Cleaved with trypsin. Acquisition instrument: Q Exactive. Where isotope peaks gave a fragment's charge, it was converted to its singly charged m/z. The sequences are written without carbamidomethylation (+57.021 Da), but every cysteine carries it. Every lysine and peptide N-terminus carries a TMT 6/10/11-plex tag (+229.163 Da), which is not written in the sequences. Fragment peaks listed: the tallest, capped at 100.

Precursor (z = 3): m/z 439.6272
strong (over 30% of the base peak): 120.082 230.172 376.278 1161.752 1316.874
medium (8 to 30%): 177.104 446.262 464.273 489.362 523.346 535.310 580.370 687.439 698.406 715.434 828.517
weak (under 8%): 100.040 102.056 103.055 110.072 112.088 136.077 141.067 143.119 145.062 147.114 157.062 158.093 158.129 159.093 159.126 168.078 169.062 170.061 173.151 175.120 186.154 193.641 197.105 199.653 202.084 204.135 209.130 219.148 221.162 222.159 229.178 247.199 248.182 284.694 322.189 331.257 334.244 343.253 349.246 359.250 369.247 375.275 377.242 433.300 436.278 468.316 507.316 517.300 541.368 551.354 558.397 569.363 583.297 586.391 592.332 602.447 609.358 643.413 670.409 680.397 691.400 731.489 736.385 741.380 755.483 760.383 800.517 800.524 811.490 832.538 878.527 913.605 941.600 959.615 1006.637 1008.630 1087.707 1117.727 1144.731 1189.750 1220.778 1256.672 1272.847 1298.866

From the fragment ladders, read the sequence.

The precursor at m/z 439.6272, charge 3+, has a neutral mass of 1315.860 Da.

y-ion ladder, read starting at the C-terminus, from H2O plus a proton (19.018):
y1 376.278: +357.260 = K(+229.16)
y2 489.362: +113.084 = L/I
y3 602.447: +113.085 = L/I
y4 731.489: +129.042 = E
y5 832.538: +101.049 = T
Difference between MH+ and the last y ion: 484.33 = a gap that fits R + V, after taking off the terminal +229.16 (order open)

Reading from the N-terminal end, the b series starts at a proton (1.007):
b(n) 586.391: +585.384 = a gap that this step does not resolve
b(n) 715.434: +129.043 = E
b(n) 828.517: +113.083 = L/I
b(n) 941.600: +113.083 = L/I
Beyond the last b ion, up to the whole peptide (MH+, less water): 357.26 = K(+229.16)

What the steps support is [484.33]TELLK; they leave the rest open. Each L may be isoleucine.

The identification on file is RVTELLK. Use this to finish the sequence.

484.33 = (+229.16)-RV (calculated 484.332)
Total: 1315.859 Da calculated, 1315.860 Da from the precursor.

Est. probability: 0.99
Fragment annotation:
1316.874 → parent
376.278 → y1
230.172 → whole tag
489.362 → y2
715.434 → b4
687.439 → a4
698.406 → b4-NH3
828.517 → b5
602.447 → y3
102.056 → Imm-E
569.363 → b3-NH3
800.524 → a5
193.641 → b1(2+)
941.600 → b6
913.605 → y6-H2O
811.490 → b5-NH3
468.316 → b2-NH3
112.088 → Imm-R-NH3
558.397 → a3
832.538 → y5
586.391 → b3
731.489 → y4
359.250 → y1-NH3
284.694 → b3-H2O(2+)